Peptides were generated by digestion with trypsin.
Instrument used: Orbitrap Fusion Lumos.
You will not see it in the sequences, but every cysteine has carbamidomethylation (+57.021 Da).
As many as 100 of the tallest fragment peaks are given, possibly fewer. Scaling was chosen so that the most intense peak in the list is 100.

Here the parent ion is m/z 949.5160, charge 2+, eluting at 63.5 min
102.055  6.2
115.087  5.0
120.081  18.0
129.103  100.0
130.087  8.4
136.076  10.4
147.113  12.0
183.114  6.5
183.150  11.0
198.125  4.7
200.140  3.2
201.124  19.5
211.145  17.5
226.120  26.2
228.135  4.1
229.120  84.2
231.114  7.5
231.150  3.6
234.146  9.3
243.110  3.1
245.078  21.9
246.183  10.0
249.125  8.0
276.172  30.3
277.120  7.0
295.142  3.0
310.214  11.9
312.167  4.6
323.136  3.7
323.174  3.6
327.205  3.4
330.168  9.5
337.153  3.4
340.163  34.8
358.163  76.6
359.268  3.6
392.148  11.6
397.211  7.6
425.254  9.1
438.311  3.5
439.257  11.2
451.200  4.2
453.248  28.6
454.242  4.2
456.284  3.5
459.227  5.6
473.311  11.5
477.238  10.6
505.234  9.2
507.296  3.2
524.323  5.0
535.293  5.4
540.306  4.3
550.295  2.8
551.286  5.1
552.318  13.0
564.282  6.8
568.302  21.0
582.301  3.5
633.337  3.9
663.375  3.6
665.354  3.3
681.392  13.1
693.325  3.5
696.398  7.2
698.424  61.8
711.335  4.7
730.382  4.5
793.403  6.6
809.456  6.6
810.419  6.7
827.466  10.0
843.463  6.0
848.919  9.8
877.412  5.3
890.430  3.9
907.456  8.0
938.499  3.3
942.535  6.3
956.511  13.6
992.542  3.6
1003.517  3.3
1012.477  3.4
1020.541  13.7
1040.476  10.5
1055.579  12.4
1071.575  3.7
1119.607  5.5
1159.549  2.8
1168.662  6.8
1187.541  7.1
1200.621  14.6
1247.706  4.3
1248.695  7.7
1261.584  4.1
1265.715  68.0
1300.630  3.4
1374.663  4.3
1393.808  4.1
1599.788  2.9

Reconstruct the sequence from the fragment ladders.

The neutral mass is 1897.017 Da for the 2+ precursor at m/z 949.5160.

y fragments, read from the C-terminus, starting with one water and one proton (19.018):
y1 147.113: +128.095 = K
y2 246.183: +99.070 = V
y3 359.268: +113.085 = L/I
y4 473.311: +114.043 = N
y6 698.424: +225.113 = a gap (could be P + Q, in either order)
y7 827.466: +129.042 = E
y8 956.511: +129.045 = E
y9 1055.579: +99.068 = V
y10 1168.662: +113.083 = L/I
y11 1265.715: +97.053 = P
y12 1393.808: +128.093 = K
Subtract the last y ion from the whole peptide (MH+): 504.22 = a stretch that the mass alone does not identify

b series | from N-terminus | start H+ (1.007):
b2 229.120: +228.113 = a gap (could be D + L/I, or E + V, or M + P, in either order)
b3 358.163: +129.043 = E
b4 505.234: +147.071 = F
b6 730.382: +225.148 = a gap (could be K + P, in either order)
b7 843.463: +113.081 = L/I
b8 942.535: +99.072 = V
b9 1071.575: +129.040 = E
b10 1200.621: +129.046 = E

Result: <gap 228.113>EFKPLVEE<gap 225.113>NLVK, incomplete where a mass is shown. L is written for L/I.

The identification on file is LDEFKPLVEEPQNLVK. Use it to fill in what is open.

228.113: LD, 228.111 by calculation
225.113: PQ, 225.111 by calculation
Total: 1897.020 Da calculated, 1897.017 Da from the precursor.

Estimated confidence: 99%
Peak identities: 147.113 y1 +K | 246.183 y2 +V | 359.268 y3 +L | 473.311 y4 +N | 698.424 y6 +PQ | 827.466 y7 +E | 956.511 y8 +E | 1055.579 y9 +V | 1168.662 y10 +L | 1265.715 y11 +P | 1393.808 y12 +K | 229.120 b2 +LD | 358.163 b3 +E | 505.234 b4 +F | 730.382 b6 +KP | 843.463 b7 +L | 942.535 b8 +V | 1071.575 b9 +E | 1200.621 b10 +E | 129.103 y1-H2O | 130.087 y1-NH3 | 456.284 y4-NH3 | 681.392 y6-NH3 | 809.456 y7-H2O | 938.499 y8-H2O | 1247.706 y11-H2O | 1248.695 y11-NH3 | 201.124 a2 | 330.168 a3 | 477.238 a4 | 183.150 internal PL-CO | 198.125 internal PQ-CO | 200.140 internal NL-CO | 211.145 internal PL | 226.120 internal PQ | 228.135 internal NL | 243.110 internal QN | 245.078 internal DE | 249.125 internal EF-CO | 276.172 internal FK | 277.120 internal EF | 310.214 internal PLV | 327.205 internal NLV | 340.163 internal PQN | 392.148 internal DEF | 438.311 internal KPLV | 439.257 internal PLVE | 453.248 internal PQNL | 552.318 internal PQNLV | 568.302 internal PLVEE | 665.354 internal PLVEEP | 102.055 immonium E | 120.081 immonium F